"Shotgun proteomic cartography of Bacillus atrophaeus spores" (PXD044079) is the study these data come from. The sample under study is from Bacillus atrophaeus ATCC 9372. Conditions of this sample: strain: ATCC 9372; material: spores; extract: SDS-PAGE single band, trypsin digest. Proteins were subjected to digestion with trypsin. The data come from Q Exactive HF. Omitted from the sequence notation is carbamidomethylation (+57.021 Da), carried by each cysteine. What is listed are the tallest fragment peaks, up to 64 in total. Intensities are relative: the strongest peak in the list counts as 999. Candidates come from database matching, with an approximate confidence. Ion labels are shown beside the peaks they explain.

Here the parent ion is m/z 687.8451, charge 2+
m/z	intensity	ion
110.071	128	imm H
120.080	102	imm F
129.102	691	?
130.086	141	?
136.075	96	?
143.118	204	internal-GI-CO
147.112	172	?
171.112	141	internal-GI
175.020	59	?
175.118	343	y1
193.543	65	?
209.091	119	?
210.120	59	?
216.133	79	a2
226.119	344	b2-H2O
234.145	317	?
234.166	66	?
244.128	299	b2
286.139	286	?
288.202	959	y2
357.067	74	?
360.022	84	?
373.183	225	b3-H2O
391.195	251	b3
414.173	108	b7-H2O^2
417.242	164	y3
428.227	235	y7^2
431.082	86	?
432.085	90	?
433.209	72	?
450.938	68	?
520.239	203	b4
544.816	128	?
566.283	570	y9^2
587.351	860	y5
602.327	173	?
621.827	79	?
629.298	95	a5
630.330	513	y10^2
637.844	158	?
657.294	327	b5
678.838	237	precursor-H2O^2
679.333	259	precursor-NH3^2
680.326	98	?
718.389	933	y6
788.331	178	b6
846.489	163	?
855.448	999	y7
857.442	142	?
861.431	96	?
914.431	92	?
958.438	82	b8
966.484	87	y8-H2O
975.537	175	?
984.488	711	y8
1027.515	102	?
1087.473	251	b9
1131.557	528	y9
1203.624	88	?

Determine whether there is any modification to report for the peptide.
No modifications to list.

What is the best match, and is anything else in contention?
DKFEHMGIEIR
Confidence: 0.99

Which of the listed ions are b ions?
b2, b3, b4, b5, b6, b8 and b9.

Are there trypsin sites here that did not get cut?
1 altogether: after K2.